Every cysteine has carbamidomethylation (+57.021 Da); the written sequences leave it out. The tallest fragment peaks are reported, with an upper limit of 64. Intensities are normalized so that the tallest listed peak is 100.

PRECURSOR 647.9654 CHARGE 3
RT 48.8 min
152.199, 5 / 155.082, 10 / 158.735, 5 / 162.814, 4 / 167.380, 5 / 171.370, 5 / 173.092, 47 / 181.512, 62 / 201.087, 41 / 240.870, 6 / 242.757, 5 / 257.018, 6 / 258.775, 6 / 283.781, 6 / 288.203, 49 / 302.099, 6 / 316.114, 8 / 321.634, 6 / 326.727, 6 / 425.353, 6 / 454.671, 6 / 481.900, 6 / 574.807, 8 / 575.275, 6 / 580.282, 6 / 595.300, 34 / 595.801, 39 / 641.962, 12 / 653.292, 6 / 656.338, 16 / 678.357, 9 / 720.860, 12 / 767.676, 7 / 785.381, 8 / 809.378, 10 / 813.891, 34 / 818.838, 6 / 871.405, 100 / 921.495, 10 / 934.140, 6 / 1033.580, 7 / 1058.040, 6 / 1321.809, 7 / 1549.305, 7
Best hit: AEDGEEYDINKFQDIR (0.99)
Molecular formula: C83H124N22O32
Error: -0.4 ppm
Bond coverage: 9 of 15
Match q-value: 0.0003
Organism: Chlamydomonas reinhardtii
Observed mass: 1940.874 Da
Order not shown by the fragments: A1-E2, I9-K11, F12-D14, I15-R16
Peak annotations:
- a(2)+, 173.092
- b(2)+, 201.087
- y(2)+, 288.203
- internal EDG, 302.099
- b(3)+, 316.114
- y(9)++, 574.807
- precursor-H2O+++, 641.962
- y(10)++, 656.338
- y(5)+, 678.357
- y(11)++, 720.860
- y(12)++, 785.381
- y(13)++, 813.891
- b(14)-H2O++, 818.838
- y(14)++, 871.405
- y(8)+, 1033.580

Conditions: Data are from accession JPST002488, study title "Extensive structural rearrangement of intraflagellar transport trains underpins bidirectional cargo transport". Species sampled: Chlamydomonas reinhardtii. The study determines the structure of retrograde intraflagellar transport trains in Chlamydomonas cilia using cryo-electron tomography and in situ cross-linking mass spectrometry. Cilia from a temperature-sensitive dynein-2 mutant, shifted to the restrictive temperature to enrich retrograde trains, were cross-linked with DSSO during deciliation. Size-exclusion fractions of the digest were analysed by LC-MS in two independent preparations. Experimental condition: strain: CC-4422 (dhc1b-3, mt+); genotype: dhc1b-3 temperature-sensitive dynein-2 heavy chain mutant; material: cilia; treatment: 34 °C for 10 hours, in situ DSSO cross-linking; medium: Tris-acetate-phosphate (TAP); extract: DSSO cross-linked peptides, size exclusion chromatography fraction; fraction: SEC B12. The protein sample was treated with trypsin for digestion. Measured on Orbitrap Eclipse.